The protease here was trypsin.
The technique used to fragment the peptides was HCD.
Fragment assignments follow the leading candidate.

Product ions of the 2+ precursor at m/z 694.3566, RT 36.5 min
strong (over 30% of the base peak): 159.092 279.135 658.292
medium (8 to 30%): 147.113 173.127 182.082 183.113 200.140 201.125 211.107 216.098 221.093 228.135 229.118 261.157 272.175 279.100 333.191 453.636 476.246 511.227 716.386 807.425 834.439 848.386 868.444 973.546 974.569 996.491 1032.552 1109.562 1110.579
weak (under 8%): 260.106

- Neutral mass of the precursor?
  In daltons, 1386.699, from (m/z − 1.00728) × 2.

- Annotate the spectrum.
  y1 = 182.082 | b2 = 216.098 | y2 = 279.135 | b5 = 511.227 | b6 = 658.292 | b8 = 868.444 | b9 = 996.491 | b10 = 1109.562

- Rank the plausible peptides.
  SQSAHFPLQLPY, high, 99%

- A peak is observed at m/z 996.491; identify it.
  m/z 996.491 corresponds to b9, i.e. the first 9 residues (SQSAHFPLQ), charge 1+.